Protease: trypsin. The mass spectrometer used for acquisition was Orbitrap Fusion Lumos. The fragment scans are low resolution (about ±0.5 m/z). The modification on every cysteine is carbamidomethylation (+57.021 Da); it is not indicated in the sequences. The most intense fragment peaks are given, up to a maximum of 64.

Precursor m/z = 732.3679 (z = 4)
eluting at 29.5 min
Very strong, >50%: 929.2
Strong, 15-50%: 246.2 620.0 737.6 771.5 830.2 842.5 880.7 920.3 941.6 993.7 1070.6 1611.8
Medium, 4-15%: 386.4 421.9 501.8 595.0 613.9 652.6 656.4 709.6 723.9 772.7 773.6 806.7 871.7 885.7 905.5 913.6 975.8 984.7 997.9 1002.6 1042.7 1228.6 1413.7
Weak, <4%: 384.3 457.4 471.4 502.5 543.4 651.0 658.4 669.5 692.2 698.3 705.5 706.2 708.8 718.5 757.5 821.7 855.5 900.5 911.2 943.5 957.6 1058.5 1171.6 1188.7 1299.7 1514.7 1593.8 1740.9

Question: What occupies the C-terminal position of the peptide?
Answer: Arginine, R.

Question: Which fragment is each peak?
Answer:
- y2 +AR, 246.2
- y9, 1002.6
- y9++, 501.8
- y11 +AD, 1188.7
- y11++, 595.0
- y12++ +D, 652.6
- y13++ +L, 708.8
- y14++ +G, 737.6
- y16++ +NA, 830.2
- y17++ +T, 880.7
- y18++ +P, 929.2
- y18+++, 620.0
- y19++ +E, 993.7
- b5, 543.4
- b6 +I, 656.4
- b7 +D, 771.5
- b7++, 386.4
- b8 +A, 842.5
- b8++, 421.9
- b9 +V, 941.6
- b9++, 471.4
- b10 +E, 1070.6
- b18++, 905.5
- y11-NH3, 1171.6
- y18-H2O++, 920.3
- y19-H2O++, 984.7
- b14-H2O++, 718.5
- a9, 913.6
- b7 13C, 772.7

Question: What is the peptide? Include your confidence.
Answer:
- IRDGTIDAVEPTNAGLDADTGERVVDAR (almost certain)

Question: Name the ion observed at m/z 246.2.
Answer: You are looking at y2 at m/z 246.2, which corresponds to the last 2 residues (AR), charge 1+.

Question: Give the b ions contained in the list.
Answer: b5, b6, b7, b8, b9, b10 and b18.

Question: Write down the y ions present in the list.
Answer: y2, y9, y11, y12, y13, y14, y16, y17, y18 and y19.

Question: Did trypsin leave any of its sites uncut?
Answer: Missed cleavage count: 2; located after R2 and R23.